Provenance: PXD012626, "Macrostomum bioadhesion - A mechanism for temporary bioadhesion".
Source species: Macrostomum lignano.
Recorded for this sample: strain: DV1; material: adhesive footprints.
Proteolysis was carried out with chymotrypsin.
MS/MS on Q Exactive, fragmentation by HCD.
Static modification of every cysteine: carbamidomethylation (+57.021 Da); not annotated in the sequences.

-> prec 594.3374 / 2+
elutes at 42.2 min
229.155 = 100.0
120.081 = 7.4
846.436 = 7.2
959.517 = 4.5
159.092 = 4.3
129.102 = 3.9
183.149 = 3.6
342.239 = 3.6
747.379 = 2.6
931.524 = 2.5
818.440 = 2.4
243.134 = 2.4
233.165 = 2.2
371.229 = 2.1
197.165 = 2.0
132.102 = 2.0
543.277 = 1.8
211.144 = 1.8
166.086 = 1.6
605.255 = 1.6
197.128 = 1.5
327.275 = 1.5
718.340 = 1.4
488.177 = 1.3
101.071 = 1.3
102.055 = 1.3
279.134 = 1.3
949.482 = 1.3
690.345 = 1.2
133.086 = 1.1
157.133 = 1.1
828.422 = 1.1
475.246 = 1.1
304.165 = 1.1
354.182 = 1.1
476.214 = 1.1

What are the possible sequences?
#1 KLEGDFGVLPL, high, 99%

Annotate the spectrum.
{"229.155": "y2", "120.081": "Imm-F", "846.436": "b8", "959.517": "b9", "342.239": "y3", "931.524": "a9", "818.440": "a8", "243.134": "internal LE", "371.229": "b3", "132.102": "y1", "543.277": "b5", "211.144": "y2-H2O", "102.055": "Imm-E", "690.345": "b6", "828.422": "b8-H2O", "304.165": "internal FGV"}

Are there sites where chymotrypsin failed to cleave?
The number of missed sites is 2: after L2 and F6.

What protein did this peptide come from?
Receptor protein-tyrosine kinase (A0A1I8GUD0), residues 2643 to 2653; number of other genes with the same peptide: 3.